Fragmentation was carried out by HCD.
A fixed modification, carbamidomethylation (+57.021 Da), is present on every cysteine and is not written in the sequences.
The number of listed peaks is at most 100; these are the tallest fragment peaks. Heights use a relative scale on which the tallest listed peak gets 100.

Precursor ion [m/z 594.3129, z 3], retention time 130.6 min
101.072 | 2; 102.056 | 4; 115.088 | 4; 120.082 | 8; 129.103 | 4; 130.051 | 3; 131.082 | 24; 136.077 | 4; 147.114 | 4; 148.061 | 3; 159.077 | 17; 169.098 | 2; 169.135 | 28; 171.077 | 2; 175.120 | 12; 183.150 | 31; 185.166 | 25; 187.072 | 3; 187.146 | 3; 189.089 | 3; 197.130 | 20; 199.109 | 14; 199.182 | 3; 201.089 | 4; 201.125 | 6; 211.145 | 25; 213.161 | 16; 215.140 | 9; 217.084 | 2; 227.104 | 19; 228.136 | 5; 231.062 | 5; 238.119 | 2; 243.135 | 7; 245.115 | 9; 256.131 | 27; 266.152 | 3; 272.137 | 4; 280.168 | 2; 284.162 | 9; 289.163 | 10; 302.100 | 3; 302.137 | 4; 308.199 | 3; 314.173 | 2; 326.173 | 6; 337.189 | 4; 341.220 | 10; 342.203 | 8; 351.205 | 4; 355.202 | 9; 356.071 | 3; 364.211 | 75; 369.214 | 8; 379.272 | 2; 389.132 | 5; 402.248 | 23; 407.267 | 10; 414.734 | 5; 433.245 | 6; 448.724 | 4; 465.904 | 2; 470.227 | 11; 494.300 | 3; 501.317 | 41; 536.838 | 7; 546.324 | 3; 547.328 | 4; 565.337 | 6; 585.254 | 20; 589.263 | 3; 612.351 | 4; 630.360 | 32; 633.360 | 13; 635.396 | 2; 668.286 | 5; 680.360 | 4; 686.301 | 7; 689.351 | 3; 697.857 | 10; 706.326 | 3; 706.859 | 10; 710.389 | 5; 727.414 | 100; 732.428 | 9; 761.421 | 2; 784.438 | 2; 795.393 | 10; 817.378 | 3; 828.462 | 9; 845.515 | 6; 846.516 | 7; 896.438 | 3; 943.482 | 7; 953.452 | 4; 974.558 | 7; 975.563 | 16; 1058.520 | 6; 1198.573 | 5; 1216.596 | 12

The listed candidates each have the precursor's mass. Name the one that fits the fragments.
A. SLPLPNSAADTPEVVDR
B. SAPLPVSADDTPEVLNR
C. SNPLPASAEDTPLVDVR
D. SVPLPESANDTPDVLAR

Choice B, SAPLPVSADDTPEVLNR. Ion types: b and y; matched: 2 for A, 17 for B, 1 for C and 3 for D.

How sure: 99%
Fragment matches: 175.120 y1 +R; 289.163 y2 +N; 402.248 y3 +L; 501.317 y4 +V; 630.360 y5 +E; 727.414 y6 +P; 364.211 y6^2+; 828.462 y7 +T; 414.734 y7^2+; 943.482 y8 +D; 1058.520 y9 +D; 1216.596 y11 +SA; 706.859 y13^2+ +PV; 159.077 b2 +SA; 256.131 b3 +P; 369.214 b4 +L; 565.337 b6 +PV; 272.137 y2-NH3; 612.351 y5-H2O; 710.389 y6-NH3; 355.202 y6-H2O^2+; 1198.573 y11-H2O; 697.857 y13-H2O^2+; 238.119 b3-H2O; 351.205 b4-H2O; 547.328 b6-H2O; 131.082 a2; 228.136 a3; 341.220 a4; 169.098 int(AP); 169.135 int(PV-CO); 183.150 int(PL-CO); 185.166 int(VL-CO); 187.072 int(AD); 189.089 int(DT-CO); 197.130 int(PV); 199.109 int(TP); 211.145 int(PL); 213.161 int(VL); 217.084 int(DT); 227.104 int(PE); 231.062 int(DD); 266.152 int(PVS-H2O); 284.162 int(PVS); 302.100 int(ADD); 308.199 int(PLP); 326.173 int(PEV); 342.203 int(EVL); 389.132 int(SADD); 407.267 int(PLPV); 470.227 int(PVSAD); 494.300 int(PLPVS); 585.254 int(PVSADD); 102.056 immonium E